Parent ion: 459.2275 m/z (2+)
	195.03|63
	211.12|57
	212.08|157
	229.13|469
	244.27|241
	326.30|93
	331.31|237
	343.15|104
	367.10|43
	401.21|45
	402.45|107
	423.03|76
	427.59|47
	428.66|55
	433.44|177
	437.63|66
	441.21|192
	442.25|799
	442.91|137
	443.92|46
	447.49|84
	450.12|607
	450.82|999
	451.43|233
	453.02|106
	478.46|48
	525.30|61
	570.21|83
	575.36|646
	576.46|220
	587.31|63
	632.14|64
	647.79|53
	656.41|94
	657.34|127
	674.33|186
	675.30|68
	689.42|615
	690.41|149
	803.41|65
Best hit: NNNPFSPK
Probability correct: 99%
Precursor error: +0.2 ppm; Bonds covered: 5 of 7; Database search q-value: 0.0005; Protein match: Uncharacterized protein (SAMN02745229_01294, A0A1M5X4Z7); Location: 338-345; Taxon: Butyrivibrio fibrisolvens; Measured neutral mass: 916.440 Da
Fragment ions: b2-H2O (211.12) | b2-NH3 (212.08) | b2 (229.13) | y2 (244.27) | y3 (331.31) | b3 (343.15) | y7^2 (402.45) | precursor-H2O^2 (450.12) | b5-NH3 (570.21) | y5 (575.36) | y5 iso1 (576.46) | b5 (587.31) | b6-H2O (656.41) | b6-NH3 (657.34) | b6 (674.33) | b6 iso1 (675.30) | y6 (689.42) | y6 iso1 (690.41) | y7 (803.41)

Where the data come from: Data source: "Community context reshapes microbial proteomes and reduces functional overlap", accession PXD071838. Protein digestion was performed with trypsin. Peptide fragmentation: CID. Fragment masses are of low resolution, good to about 0.5 m/z.